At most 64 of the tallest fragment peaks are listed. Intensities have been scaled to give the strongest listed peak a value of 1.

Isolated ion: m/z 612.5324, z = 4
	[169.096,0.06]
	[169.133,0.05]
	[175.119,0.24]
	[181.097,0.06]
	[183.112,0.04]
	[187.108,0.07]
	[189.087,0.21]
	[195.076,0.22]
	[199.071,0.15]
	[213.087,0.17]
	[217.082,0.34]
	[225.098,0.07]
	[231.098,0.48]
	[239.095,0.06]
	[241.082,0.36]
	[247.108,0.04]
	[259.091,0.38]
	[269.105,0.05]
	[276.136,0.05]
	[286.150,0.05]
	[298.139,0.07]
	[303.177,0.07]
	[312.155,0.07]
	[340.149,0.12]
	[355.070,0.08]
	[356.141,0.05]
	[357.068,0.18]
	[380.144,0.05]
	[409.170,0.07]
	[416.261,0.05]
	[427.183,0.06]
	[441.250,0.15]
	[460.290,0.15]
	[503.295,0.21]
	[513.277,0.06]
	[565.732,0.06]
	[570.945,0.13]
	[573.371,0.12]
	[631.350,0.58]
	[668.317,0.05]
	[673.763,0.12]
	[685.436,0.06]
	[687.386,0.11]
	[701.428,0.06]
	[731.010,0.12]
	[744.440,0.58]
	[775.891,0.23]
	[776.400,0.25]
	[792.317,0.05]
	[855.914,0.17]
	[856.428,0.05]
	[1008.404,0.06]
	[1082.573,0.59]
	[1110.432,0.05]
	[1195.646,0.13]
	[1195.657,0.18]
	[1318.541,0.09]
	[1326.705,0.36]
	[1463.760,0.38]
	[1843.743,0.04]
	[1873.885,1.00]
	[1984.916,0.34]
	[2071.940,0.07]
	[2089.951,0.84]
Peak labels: {"internal VS-H2O": 169.096, "y1": 175.119, "internal VS": 187.108, "internal SE-CO": 189.087, "internal SE-H2O": 199.071, "internal SE": 217.082, "internal SH": 225.098, "a2": 231.098, "b2-H2O": 241.082, "b2": 259.091, "internal HM": 269.105, "y2-NH3": 286.150, "y2": 303.177, "b3-H2O": 340.149, "internal SHM": 356.141, "internal SEY": 380.144, "y3": 416.261, "b4-H2O": 427.183, "y7^2": 441.250, "y4": 503.295, "y9^2": 513.277, "y15^3": 570.945, "y5": 631.350, "y17^3": 668.317, "y6": 744.440, "y14^2": 775.891, "y15^2": 855.914, "y10": 1082.573, "y11": 1195.657, "y12": 1326.705, "y13": 1463.760, "y16": 1873.885, "y17-H2O": 1984.916, "y18-H2O": 2071.940, "y18": 2089.951}
Possible identities:
* EEVSEYC[Carbamidomethyl]SHMIGSGHLQSLQR, near certain, 99%
Modifications: carbamidomethylation on C7 | Molecular formula: C101H159N31O36S2 | Calculated mass: 2446.1005 Da | Precursor mass error: -0.0 ppm | Share of listed intensity explained: 77% | Bonds covered: 18 of 20 | Species: Homo sapiens | Cleavage: one end was not made by the enzyme | Order not fixed by the main ion series: S13-G14

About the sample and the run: Organism of origin: Homo sapiens. Proteins were subjected to digestion with trypsin. The data come from Q Exactive. Fragment m/z values are singly charged equivalents where a charge could be assigned, and as recorded otherwise.